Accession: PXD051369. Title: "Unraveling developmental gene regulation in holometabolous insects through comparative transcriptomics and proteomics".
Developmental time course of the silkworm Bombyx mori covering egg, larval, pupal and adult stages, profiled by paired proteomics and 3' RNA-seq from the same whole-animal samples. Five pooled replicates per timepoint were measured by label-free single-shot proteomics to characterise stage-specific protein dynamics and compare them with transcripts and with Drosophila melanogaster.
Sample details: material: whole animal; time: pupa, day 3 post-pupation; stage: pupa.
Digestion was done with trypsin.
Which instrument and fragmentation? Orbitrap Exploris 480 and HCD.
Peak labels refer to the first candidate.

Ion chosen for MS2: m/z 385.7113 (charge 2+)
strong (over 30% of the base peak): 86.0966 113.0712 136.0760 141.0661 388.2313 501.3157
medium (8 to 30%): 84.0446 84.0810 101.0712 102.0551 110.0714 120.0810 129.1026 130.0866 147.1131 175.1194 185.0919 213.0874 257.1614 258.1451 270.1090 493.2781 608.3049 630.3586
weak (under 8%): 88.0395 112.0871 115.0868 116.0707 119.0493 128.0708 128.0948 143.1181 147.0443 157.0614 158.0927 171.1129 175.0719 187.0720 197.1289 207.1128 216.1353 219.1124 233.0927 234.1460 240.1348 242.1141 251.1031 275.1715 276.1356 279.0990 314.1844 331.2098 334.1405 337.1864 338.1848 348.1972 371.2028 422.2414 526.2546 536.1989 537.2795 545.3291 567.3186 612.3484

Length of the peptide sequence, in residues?
Peptide length = 8 residues.

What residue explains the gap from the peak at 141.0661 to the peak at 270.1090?
A gap of 129.0429 fits glutamate (E), residue mass 129.0426.

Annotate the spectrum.
175.12 = y1 +R, 331.21 = y3 +GV, 388.23 = y4 +G, 501.32 = y5 +L, 630.36 = y6 +E, 84.04 = b1 +[+26.0157]-G, 141.07 = b2 +G, 270.11 = b3 +E, 158.09 = y1-NH3, 257.16 = y2-NH3, 314.18 = y3-NH3, 371.20 = y4-NH3, 612.35 = y6-H2O, 113.07 = a2, 242.11 = a3, 143.12 = int. LG-CO, 171.11 = int. LG, 187.07 = int. GE, 86.10 = immonium L/I, 102.06 = immonium E, 112.09 = immonium R-NH3

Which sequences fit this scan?
[+26.0157]-GGELGGVR, strong

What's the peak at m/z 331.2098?
At m/z 331.2098: y3, corresponding to the last 3 residues (GVR), charge 1+.

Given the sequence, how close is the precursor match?
Calculated m/z: 385.7114; error: -0.3 ppm.

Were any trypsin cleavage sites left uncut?
No.

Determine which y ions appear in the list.
y1, y3, y4, y5 and y6.